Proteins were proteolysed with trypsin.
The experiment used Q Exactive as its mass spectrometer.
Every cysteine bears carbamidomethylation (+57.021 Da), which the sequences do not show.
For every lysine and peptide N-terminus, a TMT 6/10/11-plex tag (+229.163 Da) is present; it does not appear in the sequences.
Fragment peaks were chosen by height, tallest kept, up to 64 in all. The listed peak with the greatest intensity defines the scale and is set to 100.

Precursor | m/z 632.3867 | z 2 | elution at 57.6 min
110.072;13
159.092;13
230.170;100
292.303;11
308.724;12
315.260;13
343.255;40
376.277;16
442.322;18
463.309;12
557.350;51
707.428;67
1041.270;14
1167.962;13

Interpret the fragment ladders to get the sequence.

The precursor has m/z 632.3867 and charge 2+, which gives a neutral mass of 1262.759 Da.

Series: y; read from: C-terminus; start: water plus a proton (19.018):
y1 376.277: +357.259 = K(+229.16)
y2 463.309: +87.032 = S
y4 707.428: +244.119 = tentatively F + P, or L/I + M, order unknown
Step from the final y ion to the whole peptide (MH+): 556.34 = residues left unassigned

From a start of one proton (1.007), the b ions read from the N-terminal end:
b1 343.255: +342.248 = L/I with the terminal +229.16
b2 442.322: +99.067 = V
b3 557.350: +115.028 = D

Putting the steps together: LVD(244.119 Da)SK. This is not a full sequence. Each L may be isoleucine.

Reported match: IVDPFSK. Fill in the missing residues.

The gap of 244.119 is PF, calculated 244.121.
Peptide mass: 1262.764 Da (calculated).

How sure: secure
Peak annotations: [(230.170, "cleaved tag"), (315.260, "a1"), (343.255, "b1"), (376.277, "y1"), (442.322, "b2"), (463.309, "y2"), (557.350, "b3"), (707.428, "y4")]